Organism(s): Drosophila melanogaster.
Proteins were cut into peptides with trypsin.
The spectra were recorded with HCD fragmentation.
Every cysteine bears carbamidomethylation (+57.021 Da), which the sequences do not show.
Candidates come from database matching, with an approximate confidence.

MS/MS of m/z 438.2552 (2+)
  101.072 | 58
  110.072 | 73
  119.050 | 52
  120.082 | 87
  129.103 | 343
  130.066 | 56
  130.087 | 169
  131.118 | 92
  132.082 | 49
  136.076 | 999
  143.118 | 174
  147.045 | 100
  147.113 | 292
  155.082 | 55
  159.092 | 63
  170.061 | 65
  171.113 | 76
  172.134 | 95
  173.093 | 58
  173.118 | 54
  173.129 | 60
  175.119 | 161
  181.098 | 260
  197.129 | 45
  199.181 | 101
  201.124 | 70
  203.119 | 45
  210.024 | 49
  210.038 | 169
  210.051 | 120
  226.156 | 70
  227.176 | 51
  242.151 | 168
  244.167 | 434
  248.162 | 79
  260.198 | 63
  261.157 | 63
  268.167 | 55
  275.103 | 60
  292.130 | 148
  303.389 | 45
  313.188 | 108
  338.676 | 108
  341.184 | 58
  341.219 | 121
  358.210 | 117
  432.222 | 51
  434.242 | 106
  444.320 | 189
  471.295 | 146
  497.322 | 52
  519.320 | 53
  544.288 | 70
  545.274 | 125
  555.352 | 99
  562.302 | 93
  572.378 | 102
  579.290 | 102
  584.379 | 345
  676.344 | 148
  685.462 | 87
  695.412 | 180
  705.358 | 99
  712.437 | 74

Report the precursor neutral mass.
874.496 Da, which is the difference m/z − 1.00728 multiplied by 2.

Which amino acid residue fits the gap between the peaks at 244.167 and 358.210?
The gap is 114.043, which matches asparagine (N), residue mass 114.043.

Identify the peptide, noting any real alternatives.
1. YQILNPK (confident, 99%)

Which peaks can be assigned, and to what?
- Imm-Q, 101.072
- y1-H2O+, 129.103
- y1-NH3+, 130.087
- Imm-Y, 136.076
- y1+, 147.113
- y2-H2O+, 226.156
- y2+, 244.167
- b2-NH3+, 275.103
- b2+, 292.130
- y3-NH3+, 341.184
- internal ILN, 341.219
- y3+, 358.210
- y4+, 471.295
- y5+, 584.379
- y6-NH3+, 695.412
- y6+, 712.437

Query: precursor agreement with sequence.
That is an error of +5.2 ppm, since the calculated m/z is 438.2529.

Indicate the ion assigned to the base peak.
You are looking at Imm-Y at m/z 136.076, which corresponds to the immonium ion of tyrosine.

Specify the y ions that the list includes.
y1, y2, y3, y4, y5 and y6.

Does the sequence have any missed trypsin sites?
Missed cleavages: none.